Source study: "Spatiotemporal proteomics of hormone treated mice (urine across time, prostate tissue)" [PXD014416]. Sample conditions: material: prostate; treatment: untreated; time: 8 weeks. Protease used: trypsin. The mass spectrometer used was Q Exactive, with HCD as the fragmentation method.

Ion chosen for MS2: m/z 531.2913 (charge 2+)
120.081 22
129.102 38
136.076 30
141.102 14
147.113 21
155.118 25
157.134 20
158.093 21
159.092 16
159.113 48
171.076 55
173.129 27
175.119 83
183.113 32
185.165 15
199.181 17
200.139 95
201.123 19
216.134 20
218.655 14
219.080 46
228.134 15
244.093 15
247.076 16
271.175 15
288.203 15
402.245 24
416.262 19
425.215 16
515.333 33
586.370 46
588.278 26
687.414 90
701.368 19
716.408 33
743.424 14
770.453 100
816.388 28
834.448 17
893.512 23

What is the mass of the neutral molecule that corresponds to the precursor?
Taking the proton mass 1.00728 off the m/z and then multiplying by 2 gives 1060.568 Da.

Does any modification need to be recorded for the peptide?
Yes, namely oxidation on M3.

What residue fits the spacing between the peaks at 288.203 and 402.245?
The gap comes to 114.042. The residue that fits is asparagine (N), residue mass 114.043.

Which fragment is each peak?
175.119 = y1 +R, 288.203 = y2 +I, 402.245 = y3 +N, 515.333 = y4 +L, 586.370 = y5 +A, 687.414 = y6 +T, 834.448 = y7 +M[Oxidation], 228.134 = b2 +NL, 158.093 = y1-NH3, 271.175 = y2-NH3, 770.453 = y7-CH4SO, 200.139 = a2

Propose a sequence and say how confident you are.
NLM[Oxidation]TALNIR - very strong

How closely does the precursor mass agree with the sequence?
m/z (calc) = 531.2922; error = -1.8 ppm.

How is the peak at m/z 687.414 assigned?
The annotation at m/z 687.414 is y6, which stands for the last 6 residues (TALNIR), charge 1+.